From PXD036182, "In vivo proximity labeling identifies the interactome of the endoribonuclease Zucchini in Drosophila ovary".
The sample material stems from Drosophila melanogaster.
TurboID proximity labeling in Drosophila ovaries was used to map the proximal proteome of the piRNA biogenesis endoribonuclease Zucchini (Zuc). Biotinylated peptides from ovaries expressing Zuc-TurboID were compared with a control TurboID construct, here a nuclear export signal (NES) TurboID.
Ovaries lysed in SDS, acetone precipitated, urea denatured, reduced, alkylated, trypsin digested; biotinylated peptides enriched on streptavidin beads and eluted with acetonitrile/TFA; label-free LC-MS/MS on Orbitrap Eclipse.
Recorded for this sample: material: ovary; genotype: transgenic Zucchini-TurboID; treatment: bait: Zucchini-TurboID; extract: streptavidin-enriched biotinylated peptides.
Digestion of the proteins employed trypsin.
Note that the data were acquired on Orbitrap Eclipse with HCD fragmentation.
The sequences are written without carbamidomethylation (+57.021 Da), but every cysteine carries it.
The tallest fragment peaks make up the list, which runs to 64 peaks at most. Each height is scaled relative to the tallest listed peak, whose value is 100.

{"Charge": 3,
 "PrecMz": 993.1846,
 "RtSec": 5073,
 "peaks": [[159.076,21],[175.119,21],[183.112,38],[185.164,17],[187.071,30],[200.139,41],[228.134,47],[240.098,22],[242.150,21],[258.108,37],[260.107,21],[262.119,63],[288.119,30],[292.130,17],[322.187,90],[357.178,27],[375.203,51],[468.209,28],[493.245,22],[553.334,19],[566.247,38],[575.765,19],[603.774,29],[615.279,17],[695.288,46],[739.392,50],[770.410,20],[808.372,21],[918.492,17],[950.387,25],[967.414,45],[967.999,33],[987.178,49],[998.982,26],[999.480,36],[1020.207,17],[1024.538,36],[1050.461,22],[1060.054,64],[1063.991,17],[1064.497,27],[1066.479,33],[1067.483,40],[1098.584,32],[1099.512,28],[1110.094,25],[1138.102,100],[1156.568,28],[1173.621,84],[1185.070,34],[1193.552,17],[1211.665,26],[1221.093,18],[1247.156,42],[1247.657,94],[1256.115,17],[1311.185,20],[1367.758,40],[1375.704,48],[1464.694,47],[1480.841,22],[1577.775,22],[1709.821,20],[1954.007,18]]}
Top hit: QVEQFAGVALTAAVDLRGNLESLTGDFR (fairly high)
PTMs: none; Theoretical neutral mass: 2976.5305 Da; Precursor mass error: +0.5 ppm; Backbone bonds with an ion: 11 of 27; Protein: Uncharacterized protein, isoform A (Dmel\CG42306, B7YZK1); Position in protein: 20-47; Measured neutral mass: 2976.532 Da
Annotation: y22^2 = 1138.10, y24^2 M+1 = 1247.66, y2 = 322.19, y23^2 = 1173.62, y20^2 = 1060.05, internal FAGV = 375.20, y13^2 = 739.39, precursor-H2O^3 = 987.18, y26^2 = 1375.70, b2 = 228.13, y24^2 = 1247.16, a2 = 200.14, y19^2 = 1024.54, y18^2 = 968.00, b4-NH3 = 468.21, b3 = 357.18, y1 = 175.12, internal AAV = 242.15, y25^2 = 1311.19, b5-NH3 = 615.28